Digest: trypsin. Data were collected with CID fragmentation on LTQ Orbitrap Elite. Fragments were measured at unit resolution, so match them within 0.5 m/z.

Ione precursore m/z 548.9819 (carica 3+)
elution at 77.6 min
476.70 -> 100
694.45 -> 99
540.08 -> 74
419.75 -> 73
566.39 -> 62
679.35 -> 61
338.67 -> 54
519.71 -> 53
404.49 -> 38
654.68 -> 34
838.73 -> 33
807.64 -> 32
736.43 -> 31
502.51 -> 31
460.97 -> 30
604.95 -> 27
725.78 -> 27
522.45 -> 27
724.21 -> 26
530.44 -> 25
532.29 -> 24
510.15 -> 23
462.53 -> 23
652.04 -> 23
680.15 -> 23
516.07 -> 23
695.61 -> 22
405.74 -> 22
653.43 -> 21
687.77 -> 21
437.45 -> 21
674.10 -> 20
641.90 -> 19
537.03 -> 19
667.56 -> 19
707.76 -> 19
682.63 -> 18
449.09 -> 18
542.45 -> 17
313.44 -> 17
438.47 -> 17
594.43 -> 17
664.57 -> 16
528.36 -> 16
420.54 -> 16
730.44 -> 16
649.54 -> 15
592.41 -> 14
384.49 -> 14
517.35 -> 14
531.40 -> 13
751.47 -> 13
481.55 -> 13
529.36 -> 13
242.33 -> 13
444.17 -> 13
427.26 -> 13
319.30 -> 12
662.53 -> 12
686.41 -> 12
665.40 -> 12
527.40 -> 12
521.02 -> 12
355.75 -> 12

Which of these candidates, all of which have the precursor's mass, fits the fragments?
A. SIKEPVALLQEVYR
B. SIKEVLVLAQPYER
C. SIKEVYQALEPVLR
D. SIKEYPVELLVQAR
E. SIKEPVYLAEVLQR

SIKEPVALLQEVYR, choice A. Counting the matched b and y ions gives 15 for A, 2 for B, 3 for C, 2 for D and 2 for E.

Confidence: very high, 99%
Peak annotations: [(338.67, "y2"), (404.49, "y6(2+)"), (419.75, "b8(2+)"), (437.45, "y3"), (460.97, "y7(2+)"), (476.70, "b9(2+)"), (566.39, "y4"), (654.68, "b6 or b12(2+)"), (694.45, "y5"), (695.61, "y5 13C"), (807.64, "y6"), (838.73, "b8")]